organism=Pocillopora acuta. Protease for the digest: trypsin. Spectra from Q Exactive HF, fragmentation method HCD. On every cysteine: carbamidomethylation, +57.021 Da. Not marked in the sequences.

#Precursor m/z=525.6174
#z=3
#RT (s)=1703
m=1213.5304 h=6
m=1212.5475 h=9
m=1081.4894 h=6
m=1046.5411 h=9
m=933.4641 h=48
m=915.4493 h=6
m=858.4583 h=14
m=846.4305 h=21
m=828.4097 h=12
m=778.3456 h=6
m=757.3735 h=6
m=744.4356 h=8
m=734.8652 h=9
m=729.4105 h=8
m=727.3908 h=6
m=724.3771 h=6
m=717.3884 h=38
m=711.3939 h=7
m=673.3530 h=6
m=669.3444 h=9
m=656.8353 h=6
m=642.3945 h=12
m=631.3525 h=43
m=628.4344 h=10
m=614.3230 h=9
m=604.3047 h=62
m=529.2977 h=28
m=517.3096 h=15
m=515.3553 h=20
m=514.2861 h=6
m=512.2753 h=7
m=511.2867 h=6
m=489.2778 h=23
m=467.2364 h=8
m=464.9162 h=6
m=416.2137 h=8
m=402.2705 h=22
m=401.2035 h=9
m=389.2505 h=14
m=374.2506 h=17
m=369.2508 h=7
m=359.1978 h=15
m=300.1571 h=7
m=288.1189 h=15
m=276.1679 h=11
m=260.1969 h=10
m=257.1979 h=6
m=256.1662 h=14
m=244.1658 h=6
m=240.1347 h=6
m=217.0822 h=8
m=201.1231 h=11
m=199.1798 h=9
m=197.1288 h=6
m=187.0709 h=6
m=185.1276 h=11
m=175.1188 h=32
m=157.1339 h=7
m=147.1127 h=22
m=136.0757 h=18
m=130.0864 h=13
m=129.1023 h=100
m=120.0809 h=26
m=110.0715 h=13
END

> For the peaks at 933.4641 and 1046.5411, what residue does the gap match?
Taking the difference yields 113.0770, in agreement with leucine or isoleucine (L/I), residue mass 113.0841.

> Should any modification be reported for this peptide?
Negative.

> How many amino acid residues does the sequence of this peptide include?
14 residues.

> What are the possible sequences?
KTADLLSELDDAKR (secure, 99%)

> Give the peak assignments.
604.30 [y5], 933.46 [y8], 717.39 [y6], 175.12 [y1], 529.30 [b5], 489.28 [y4], 846.43 [y7], 374.25 [y3], 288.12 [internal TAD], 359.20 [y6++], 858.46 [b8], 201.12 [internal LS], 1046.54 [y9], 401.20 [internal TADL], 729.41 [b7], 467.24 [y8++], 217.08 [internal SE], 416.21 [b4], 300.16 [internal ADL], 512.28 [b5-NH3], 511.29 [b5-H2O], 187.07 [internal AD], 673.35 [y12++], 915.45 [y8-H2O]